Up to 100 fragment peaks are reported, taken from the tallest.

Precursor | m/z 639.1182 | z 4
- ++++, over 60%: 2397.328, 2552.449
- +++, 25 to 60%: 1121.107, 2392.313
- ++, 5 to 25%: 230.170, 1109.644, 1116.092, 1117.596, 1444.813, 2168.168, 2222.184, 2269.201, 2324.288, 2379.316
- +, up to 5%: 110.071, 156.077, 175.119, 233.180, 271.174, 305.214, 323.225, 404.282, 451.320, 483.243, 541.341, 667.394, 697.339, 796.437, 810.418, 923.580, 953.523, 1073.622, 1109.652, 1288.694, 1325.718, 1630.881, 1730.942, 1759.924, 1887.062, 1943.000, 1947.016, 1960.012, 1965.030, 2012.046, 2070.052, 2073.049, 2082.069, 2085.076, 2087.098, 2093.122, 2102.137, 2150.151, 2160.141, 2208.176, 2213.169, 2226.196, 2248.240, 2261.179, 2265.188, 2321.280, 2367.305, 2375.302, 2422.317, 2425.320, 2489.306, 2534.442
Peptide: [TMTpro]-GK[TMTpro]EADSEK[TMTpro]ESEK[TMTpro], probability 90%
Modified residues: a TMTpro tag on the N-terminus, a TMTpro tag on K2, a TMTpro tag on K8 and a TMTpro tag on K12; Bond coverage: 7 of 11; Protein: SWI/SNF related, matrix associated, actin dependent regulator of chromatin, subfamily c, member 2 (Smarcc2, D4A510); Protein positions: 832-843; Taxon: Rattus norvegicus; Measured neutral mass: 2552.444 Da; Order taken from the database: G1-K2, A4-D5, S6-E7, S10-E11
Fragment matches:
1444.813  y7
1109.644  b5
667.394  y3
451.320  y1
305.214  tag ion
796.437  y4
1325.718  b7
1630.881  y9
923.580  b3
1887.062  b9
1759.924  y10

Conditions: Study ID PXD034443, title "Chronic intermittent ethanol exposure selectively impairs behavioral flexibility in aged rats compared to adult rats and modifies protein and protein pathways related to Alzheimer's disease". This one is from Rattus norvegicus. Conditions of this sample: material: hippocampus; time: young adult (8 weeks old at start); tmt mix: ethanol gavage and water gavage rats; fraction: 24. Digestion of the proteins employed trypsin. Source instrument: Q Exactive HF.